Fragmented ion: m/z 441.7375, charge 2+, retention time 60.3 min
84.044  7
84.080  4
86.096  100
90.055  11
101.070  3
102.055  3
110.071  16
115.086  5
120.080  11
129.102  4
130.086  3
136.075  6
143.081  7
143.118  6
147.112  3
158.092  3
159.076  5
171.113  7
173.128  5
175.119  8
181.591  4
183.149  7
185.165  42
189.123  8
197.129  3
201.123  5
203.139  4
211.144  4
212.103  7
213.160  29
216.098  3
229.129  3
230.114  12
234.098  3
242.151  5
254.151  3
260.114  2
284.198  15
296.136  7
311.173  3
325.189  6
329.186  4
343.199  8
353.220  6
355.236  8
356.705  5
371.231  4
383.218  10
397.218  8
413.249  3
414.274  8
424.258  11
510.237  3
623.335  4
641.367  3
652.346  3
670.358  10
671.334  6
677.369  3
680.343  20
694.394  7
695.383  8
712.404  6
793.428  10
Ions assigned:
m/z 90.055: y1
m/z 203.139: y2
m/z 159.076: b2
m/z 296.136: b3
m/z 510.237: b5
m/z 680.343: b7
m/z 793.428: b8
m/z 397.218: b8^2
m/z 242.151: y3-H2O
m/z 355.236: y4-H2O
m/z 652.346: a7
m/z 284.198: LGL internal
m/z 86.096: L/I immonium
m/z 110.071: H immonium
Sequences that fit:
#1 GTHVDLGLA: 0.95
Mods: none
Bonds covered: 5 of 8
Taxon: Homo sapiens
Measured neutral mass: 881.460 Da
Order not fixed by the main ion series: G1-T2, V4-D5, L6-G7

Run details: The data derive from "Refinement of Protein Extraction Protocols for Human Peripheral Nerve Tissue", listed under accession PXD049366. Origin (species): Homo sapiens. Conditions of this sample: material: sural nerve tissue, fresh frozen; extract: RIPA buffer then 8 M urea, Bullet Blender; dose: 4700 µg tissue. Protein digestion was performed with trypsin. The mass spectrometer used was Orbitrap Eclipse, with HCD as the fragmentation method.